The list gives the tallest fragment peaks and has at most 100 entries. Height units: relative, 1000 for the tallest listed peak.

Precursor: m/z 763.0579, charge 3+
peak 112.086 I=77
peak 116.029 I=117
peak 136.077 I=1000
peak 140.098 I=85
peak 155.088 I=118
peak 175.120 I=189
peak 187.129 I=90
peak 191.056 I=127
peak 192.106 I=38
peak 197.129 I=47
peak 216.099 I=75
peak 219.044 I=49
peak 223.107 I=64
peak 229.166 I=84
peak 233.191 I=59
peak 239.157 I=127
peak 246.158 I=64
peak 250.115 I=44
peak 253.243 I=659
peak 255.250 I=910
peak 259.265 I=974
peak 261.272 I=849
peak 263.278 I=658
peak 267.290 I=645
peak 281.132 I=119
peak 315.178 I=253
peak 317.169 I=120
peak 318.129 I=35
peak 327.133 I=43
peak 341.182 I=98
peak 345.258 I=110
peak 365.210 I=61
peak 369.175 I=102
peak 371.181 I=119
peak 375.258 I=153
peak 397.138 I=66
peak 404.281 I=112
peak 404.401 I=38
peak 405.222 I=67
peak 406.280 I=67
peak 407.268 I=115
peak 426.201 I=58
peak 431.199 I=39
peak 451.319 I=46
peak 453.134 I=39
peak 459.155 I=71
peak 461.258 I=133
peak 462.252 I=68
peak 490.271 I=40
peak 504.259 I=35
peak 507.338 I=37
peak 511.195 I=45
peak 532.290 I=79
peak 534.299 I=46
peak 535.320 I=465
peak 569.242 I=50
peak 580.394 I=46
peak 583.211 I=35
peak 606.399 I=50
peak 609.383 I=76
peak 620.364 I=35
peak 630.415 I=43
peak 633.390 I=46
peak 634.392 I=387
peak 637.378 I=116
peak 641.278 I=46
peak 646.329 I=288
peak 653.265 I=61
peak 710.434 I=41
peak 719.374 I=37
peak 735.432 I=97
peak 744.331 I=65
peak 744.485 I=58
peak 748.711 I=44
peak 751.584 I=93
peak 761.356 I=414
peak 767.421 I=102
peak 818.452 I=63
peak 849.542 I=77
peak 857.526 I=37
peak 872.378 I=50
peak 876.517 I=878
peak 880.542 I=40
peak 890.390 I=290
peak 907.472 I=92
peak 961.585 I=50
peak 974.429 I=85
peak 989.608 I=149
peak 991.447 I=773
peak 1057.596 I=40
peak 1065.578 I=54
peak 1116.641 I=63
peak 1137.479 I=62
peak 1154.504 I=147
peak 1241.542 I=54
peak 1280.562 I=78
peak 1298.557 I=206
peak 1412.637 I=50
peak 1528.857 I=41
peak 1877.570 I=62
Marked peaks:
m/z 175.120: y1 +R
m/z 246.158: y2 +A
m/z 532.290: y5 +ASQ
m/z 646.329: y6 +N
m/z 761.356: y7 +D
m/z 890.390: y8 +E
m/z 991.447: y9 +T
m/z 1154.504: y10 +Y
m/z 1241.542: y11 +S
m/z 1298.557: y12 +G
m/z 404.281: b1 +(+304.21)-V
m/z 535.320: b2 +M
m/z 634.392: b3 +V
m/z 876.517: b5 +EL
m/z 989.608: b6 +L
m/z 744.331: y7-NH3
m/z 872.378: y8-H2O
m/z 974.429: y9-NH3
m/z 1137.479: y10-NH3
m/z 569.242: y10-NH3²⁺
m/z 1280.562: y12-H2O
m/z 641.278: y12-NH3²⁺
m/z 507.338: a2
m/z 606.399: a3
m/z 112.086: imm. R-NH3
m/z 136.077: imm. Y
Best candidate: (+304.21)-VMVELLGSYTEDNASQAR [secure, 99%]
PTMs: a TMTpro tag on the N-terminus
Calculated monoisotopic mass: 2286.1487 Da
Error: +1.4 ppm
Protein: Eukaryotic translation initiation factor 3 subunit M (Eif3m, G3GZB1)
Residues: 184-201
Neutral mass: 2286.152 Da
Order not shown by the fragments: E4-L5, A14-Q16

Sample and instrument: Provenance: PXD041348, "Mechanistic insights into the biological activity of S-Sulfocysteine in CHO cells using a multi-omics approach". Sample: Cricetulus griseus. Experimental condition: run type: fraction series; strain: CHO-K1 GS; material: cells; extract: tryptic peptides, high pH reversed-phase fraction; fraction: fraction 3. For digestion, trypsin was used. The peptides were measured on timsTOF Pro.